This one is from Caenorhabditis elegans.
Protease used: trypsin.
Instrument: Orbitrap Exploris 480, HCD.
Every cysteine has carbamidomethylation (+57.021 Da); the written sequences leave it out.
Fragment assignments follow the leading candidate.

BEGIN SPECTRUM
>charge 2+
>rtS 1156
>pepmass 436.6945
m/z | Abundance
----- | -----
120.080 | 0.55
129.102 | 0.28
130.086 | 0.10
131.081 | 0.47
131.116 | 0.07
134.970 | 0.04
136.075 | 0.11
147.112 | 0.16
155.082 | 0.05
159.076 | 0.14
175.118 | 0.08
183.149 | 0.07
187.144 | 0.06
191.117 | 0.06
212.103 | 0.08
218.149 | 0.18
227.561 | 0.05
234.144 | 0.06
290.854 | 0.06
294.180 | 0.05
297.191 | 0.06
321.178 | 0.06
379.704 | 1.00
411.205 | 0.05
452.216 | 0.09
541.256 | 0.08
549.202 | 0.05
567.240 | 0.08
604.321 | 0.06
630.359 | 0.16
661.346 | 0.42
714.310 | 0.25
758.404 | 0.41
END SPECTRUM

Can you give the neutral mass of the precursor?
With 1.00728 as the proton mass, (m/z − 1.00728) × 2 = 871.374 Da.

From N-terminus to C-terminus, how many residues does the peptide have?
8 residues long.

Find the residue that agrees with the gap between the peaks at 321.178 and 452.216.
The spacing comes out at 131.038. That corresponds to methionine (M), residue mass 131.040.

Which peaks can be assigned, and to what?
120.080 immonium F, 129.102 y1-H2O, 130.086 y1-NH3, 131.081 a2, 147.112 y1, 159.076 b2, 234.144 y2, 321.178 y3, 452.216 y4, 567.240 y5, 714.310 y6

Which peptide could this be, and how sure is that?
SAFDMSSK
Certainty: almost certain

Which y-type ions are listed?
y1, y2, y3, y4, y5 and y6.